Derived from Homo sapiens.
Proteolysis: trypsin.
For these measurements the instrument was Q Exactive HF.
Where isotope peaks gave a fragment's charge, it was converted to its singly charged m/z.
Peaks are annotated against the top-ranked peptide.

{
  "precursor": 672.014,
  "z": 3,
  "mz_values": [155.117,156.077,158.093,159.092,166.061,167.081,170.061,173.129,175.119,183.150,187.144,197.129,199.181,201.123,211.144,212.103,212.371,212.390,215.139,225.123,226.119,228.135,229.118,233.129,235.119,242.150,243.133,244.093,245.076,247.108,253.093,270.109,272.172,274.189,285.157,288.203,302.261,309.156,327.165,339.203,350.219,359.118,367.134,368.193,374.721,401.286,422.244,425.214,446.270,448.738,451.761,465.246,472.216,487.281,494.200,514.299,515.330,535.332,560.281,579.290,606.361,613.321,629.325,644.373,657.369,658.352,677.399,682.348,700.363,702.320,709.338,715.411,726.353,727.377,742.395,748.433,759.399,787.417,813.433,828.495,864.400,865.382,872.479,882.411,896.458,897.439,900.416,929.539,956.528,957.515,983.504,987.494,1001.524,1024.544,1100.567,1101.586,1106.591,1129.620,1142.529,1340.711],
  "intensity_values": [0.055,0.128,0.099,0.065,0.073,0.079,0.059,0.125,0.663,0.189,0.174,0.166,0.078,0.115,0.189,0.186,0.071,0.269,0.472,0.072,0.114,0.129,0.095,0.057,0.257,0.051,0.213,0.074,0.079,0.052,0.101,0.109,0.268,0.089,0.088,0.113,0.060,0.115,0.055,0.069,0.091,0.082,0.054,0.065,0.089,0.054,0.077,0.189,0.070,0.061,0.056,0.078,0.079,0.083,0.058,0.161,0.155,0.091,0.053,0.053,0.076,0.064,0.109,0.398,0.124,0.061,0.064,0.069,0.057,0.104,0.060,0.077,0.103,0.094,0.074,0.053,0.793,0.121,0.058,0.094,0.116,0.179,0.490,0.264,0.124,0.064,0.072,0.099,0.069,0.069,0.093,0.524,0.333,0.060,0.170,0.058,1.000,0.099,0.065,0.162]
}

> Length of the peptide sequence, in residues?
A total of 17 residues.

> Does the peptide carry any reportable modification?
No, none to report.

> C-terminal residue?
Arginine [R].

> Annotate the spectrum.
175.119 (y1 +R), 288.203 (y2 +L), 401.286 (y3 +L), 515.330 (y4 +N), 644.373 (y5 +E), 759.399 (y6 +D), 872.479 (y7 +L), 1001.524 (y8 +E), 350.219 (b3 +IVH), 465.246 (b4 +D), 233.129 (b4++), 579.290 (b5 +N), 726.353 (b6 +F), 900.416 (b8 +SS), 158.093 (y1-NH3), 983.504 (y8-H2O), 709.338 (b6-NH3), 882.411 (b8-H2O), 359.118 (DEN internal), 367.134 (HDN internal)

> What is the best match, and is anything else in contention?
IVHDNFSSLELDENLLR
Match confidence: 0.99

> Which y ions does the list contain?
y1, y2, y3, y4, y5, y6, y7 and y8.

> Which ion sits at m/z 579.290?
At m/z 579.290: b5, corresponding to the first 5 residues (IVHDN), charge 1+.